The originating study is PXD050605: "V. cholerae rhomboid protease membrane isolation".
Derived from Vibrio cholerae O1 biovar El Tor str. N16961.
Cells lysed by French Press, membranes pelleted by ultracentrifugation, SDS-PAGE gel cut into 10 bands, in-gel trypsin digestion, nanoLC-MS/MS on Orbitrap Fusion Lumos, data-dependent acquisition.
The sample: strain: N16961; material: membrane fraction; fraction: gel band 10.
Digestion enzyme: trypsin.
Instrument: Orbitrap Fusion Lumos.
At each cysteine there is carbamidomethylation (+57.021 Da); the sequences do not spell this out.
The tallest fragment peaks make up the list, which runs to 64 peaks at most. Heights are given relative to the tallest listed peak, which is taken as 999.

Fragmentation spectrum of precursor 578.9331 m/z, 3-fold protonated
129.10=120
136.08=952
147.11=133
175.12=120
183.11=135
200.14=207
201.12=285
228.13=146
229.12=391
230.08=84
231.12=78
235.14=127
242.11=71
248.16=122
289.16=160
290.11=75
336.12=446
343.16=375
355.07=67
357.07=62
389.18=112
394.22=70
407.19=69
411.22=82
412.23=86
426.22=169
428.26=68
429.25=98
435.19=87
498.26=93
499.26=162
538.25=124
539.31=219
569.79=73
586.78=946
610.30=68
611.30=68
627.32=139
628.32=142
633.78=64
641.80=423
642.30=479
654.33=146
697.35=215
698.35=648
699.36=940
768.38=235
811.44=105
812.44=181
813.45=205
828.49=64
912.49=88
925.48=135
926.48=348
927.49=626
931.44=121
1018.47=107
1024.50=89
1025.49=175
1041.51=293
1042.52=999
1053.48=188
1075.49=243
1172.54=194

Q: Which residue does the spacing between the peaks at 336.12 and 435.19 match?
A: Gap: 99.07 | Match: valine (V) | Residue mass: 99.07

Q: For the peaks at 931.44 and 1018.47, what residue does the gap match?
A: Peak-to-peak difference 87.03; matches serine (S), residue mass 87.03.

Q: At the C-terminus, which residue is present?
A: Residue: arginine (R).

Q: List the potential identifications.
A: GDYVQPGSYNDLHNR, 99%

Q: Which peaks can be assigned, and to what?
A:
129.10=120 unknown
136.08=952 Y immonium
147.11=133 unknown
175.12=120 y1
183.11=135 unknown
200.14=207 unknown
201.12=285 unknown
228.13=146 unknown
229.12=391 unknown
230.08=84 unknown
231.12=78 unknown
235.14=127 unknown
242.11=71 int. PGS
248.16=122 unknown
289.16=160 y2
290.11=75 unknown
336.12=446 b3
343.16=375 int. NDL
355.07=67 unknown
357.07=62 unknown
389.18=112 unknown
394.22=70 unknown
407.19=69 unknown
411.22=82 unknown
412.23=86 unknown
426.22=169 y3
428.26=68 unknown
429.25=98 unknown
435.19=87 b4
498.26=93 unknown
499.26=162 unknown
538.25=124 y9++
539.31=219 y4
569.79=73 unknown
586.78=946 y10++
610.30=68 unknown
611.30=68 unknown
627.32=139 unknown
628.32=142 unknown
633.78=64 unknown
641.80=423 y11-H2O++
642.30=479 y11-H2O++ iso1
654.33=146 y5
697.35=215 unknown
698.35=648 unknown
699.36=940 unknown
768.38=235 y6
811.44=105 unknown
812.44=181 unknown
813.45=205 unknown
828.49=64 unknown
912.49=88 unknown
925.48=135 unknown
926.48=348 unknown
927.49=626 unknown
931.44=121 y7
1018.47=107 y8
1024.50=89 unknown
1025.49=175 unknown
1041.51=293 unknown
1042.52=999 unknown
1053.48=188 unknown
1075.49=243 y9
1172.54=194 y10

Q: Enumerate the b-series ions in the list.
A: b3 and b4.